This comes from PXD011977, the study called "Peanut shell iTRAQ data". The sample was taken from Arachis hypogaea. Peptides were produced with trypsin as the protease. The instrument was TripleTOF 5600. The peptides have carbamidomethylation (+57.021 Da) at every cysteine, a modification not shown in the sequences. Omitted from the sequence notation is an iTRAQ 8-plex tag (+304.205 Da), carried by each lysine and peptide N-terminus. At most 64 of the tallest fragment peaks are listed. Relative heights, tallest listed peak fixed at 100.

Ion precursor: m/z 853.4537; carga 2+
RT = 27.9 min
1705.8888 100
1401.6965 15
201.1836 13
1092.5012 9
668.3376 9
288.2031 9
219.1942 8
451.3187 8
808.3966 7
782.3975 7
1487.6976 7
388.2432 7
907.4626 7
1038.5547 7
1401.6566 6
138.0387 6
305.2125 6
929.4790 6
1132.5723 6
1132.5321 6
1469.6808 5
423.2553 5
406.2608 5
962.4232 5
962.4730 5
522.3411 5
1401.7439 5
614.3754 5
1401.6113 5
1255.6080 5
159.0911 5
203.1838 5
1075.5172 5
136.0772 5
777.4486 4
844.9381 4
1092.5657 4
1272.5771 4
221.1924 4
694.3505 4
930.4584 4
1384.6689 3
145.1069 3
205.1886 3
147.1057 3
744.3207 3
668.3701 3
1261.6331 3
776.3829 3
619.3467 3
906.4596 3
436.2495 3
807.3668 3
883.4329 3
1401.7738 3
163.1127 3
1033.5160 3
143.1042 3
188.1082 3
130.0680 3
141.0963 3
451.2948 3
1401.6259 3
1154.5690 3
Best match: TFDNFYYK (prob. 0.90)
Mods: only the fixed ones | Chemical formula: C68[13C]14H116N16[15N]2O21 | Monoisotopic mass: 1704.8973 Da | Neutral mass: 1704.893 Da | Order not fixed by the main ion series: F2-D3
Interpreted peaks: 451.3187 (y1), 782.3975 (b4), 1038.5547 (y5), 305.2125 (intact tag), 929.4790 (b5), 406.2608 (b1), 614.3754 (y2), 1255.6080 (b7), 1075.5172 (b6-NH3), 136.0772 (imm Y), 777.4486 (y3), 844.9381 (precursor-NH3++)